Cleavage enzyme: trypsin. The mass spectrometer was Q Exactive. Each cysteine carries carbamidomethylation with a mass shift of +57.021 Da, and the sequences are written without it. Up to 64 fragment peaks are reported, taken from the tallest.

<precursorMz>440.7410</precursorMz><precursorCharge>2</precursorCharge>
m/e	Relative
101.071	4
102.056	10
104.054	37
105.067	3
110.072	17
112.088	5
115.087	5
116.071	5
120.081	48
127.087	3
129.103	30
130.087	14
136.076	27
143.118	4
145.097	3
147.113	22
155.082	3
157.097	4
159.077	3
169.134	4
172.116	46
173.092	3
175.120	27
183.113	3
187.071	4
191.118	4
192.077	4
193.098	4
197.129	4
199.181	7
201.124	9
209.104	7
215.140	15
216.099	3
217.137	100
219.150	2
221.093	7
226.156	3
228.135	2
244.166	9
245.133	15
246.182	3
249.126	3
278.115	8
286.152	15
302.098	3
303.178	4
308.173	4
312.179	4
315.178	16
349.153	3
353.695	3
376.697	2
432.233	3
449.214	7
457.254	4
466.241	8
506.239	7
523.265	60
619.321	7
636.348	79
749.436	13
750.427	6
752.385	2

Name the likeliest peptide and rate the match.
MLLGYGAR
Estimated confidence: 99%

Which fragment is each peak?
175.120	y1
303.178	y3
466.241	y4
523.265	y5
636.348	y6
749.436	y7
245.133	b2
286.152	y3-NH3
449.214	y4-NH3
506.239	y5-NH3
619.321	y6-NH3
217.137	a2
432.233	precursor-NH3²⁺
193.098	int(GY-CO)
221.093	int(GY)
278.115	int(GYG)
349.153	int(GYGA)
104.054	imm. M
112.088	imm. R-NH3
136.076	imm. Y